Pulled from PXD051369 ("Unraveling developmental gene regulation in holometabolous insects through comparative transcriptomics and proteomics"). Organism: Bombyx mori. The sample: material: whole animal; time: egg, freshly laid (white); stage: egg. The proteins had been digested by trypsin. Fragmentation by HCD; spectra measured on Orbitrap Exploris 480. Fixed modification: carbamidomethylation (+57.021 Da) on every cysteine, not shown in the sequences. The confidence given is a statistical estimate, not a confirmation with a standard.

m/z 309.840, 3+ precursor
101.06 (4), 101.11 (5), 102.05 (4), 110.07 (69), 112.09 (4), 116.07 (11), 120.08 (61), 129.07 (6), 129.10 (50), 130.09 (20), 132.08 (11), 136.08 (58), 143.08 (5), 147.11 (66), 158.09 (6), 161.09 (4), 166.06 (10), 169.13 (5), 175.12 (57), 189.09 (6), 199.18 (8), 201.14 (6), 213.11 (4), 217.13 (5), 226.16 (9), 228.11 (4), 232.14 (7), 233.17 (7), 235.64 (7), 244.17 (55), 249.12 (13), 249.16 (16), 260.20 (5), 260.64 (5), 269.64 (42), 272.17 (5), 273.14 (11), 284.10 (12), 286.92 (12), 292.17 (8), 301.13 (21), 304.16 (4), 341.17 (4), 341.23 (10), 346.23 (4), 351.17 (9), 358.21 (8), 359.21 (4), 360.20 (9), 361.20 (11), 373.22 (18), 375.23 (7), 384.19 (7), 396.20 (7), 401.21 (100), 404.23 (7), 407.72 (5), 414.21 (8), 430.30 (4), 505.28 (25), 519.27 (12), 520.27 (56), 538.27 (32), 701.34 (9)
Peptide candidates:
#1 ILYHPER - 99%
Mods: none; Elemental formula: C43H66N12O11; Theoretical neutral mass: 926.4974 Da; Bond coverage: 6 of 6
Fragment ions: [(102.05, "Imm-E"), (110.07, "Imm-H"), (112.09, "Imm-R-NH3"), (136.08, "Imm-Y"), (158.09, "y1-NH3+"), (175.12, "y1+"), (199.18, "a2+"), (260.64, "y4-H2O++"), (269.64, "y4++"), (273.14, "int YH-CO"), (301.13, "int YH"), (304.16, "y2+"), (351.17, "y5++"), (384.19, "y3-NH3+"), (401.21, "y3+"), (407.72, "y6++"), (414.21, "int LYH"), (520.27, "y4-H2O+"), (538.27, "y4+"), (701.34, "y5+")]